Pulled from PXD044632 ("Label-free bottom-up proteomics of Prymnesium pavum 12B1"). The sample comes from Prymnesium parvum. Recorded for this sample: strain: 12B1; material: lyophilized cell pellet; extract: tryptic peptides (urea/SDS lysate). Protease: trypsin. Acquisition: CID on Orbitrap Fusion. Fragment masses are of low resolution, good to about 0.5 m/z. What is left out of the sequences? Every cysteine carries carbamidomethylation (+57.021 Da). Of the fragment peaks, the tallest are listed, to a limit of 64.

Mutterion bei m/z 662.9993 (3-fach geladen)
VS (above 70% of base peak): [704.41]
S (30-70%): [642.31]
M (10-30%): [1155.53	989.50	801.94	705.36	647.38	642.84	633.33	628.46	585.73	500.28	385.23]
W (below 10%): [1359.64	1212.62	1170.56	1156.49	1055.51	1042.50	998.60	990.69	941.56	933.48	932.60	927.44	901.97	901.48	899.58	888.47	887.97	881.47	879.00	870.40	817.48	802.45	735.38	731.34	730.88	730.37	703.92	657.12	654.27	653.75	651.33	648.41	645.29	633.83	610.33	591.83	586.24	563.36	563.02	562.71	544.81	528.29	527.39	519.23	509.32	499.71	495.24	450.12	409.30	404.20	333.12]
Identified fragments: y3 +PLR at 385.23, y4 +D at 500.28, y5 +F at 647.38, y6 +G at 704.41, y7 +I at 817.48, y7(2+) at 409.30, y8 +D at 932.60, y9 +G at 989.50, y9(2+) at 495.24, y10(2+) +V at 544.81, b9 at 899.58, b10 +V at 998.60, b10(2+) at 499.71, b11 +G at 1055.51, b11(2+) at 528.29, b12 +D at 1170.56, b12(2+) at 585.73, b13(2+) +I at 642.31, b16(2+) +GFD at 801.94, b13-H2O(2+) at 633.33, y5 13C at 648.41, y6 13C at 705.36, y8 13C at 933.48, y9 13C at 990.69
Assignment: KPPGLDGSM[Oxidation]VGDIGFDPLR
Estimated probability: 95%
Mods: oxidation on M9
Elemental formula: C87H139N23O28S
Theoretical neutral mass: 1985.9881 Da
Mass error: -6.0 ppm
Explained intensity: 64%
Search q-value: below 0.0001
Observed mass: 1985.976 Da